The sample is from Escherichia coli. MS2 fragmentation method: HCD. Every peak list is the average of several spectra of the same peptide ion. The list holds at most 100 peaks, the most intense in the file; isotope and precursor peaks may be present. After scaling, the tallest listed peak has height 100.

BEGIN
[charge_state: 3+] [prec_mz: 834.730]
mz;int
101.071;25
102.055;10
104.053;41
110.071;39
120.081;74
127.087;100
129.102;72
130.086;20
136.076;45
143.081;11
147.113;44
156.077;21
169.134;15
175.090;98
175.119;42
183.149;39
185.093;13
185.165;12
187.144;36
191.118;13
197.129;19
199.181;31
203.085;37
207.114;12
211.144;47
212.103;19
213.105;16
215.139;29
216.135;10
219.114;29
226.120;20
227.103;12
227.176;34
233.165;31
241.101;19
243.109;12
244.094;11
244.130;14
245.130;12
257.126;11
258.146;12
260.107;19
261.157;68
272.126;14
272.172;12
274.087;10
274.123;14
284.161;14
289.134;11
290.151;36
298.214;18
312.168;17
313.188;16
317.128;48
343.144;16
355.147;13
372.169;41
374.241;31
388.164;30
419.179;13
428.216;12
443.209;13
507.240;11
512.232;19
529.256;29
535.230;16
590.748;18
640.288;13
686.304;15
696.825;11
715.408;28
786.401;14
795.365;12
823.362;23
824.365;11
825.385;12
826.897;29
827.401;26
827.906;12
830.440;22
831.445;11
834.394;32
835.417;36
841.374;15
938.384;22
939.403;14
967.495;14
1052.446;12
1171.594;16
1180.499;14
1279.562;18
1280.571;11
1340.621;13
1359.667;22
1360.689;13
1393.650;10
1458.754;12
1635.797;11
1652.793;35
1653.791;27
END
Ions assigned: 147.113 [y1 +K], 261.157 [y2 +N], 374.241 [y3 +L], 715.408 [y6 +NQV], 830.440 [y7 +N[Deamidated]], 967.495 [y8 +H], 1340.621 [y11 +DEE], 1652.793 [y14 +PSK], 826.897 [y14++], 203.085 [b2 +AM], 260.107 [b3 +G], 317.128 [b4 +G], 129.102 [y1-H2O], 130.086 [y1-NH3], 244.130 [y2-NH3], 175.090 [a2], 289.134 [a4], 274.123 [internal-MAA], 290.151 [internal-AAF], 313.188 [internal-PSK], 428.216 [internal-PSKD], 686.304 [internal-PSKDEE], 101.071 [imm(Q)], 102.055 [imm(E)], 104.053 [imm(M)], 110.071 [imm(H)], 120.081 [imm(F)], 827.401 [y14++ isotope], 827.906 [y14++ 2nd isotope], 831.445 [y7 isotope], 1653.791 [y14 isotope]
Assignment: AMGGMAAFIPSKDEEHN[Deamidated]NQVLNK
Match confidence: very likely
Other possibilities: AMGGMAAFIPSKDEEHNN[Deamidated]QVLNK (long shot)
The peaks do not settle the modification site.
Modifications: deamidation on N17
Calculated mass: 2501.1679 Da
Taxon: Escherichia coli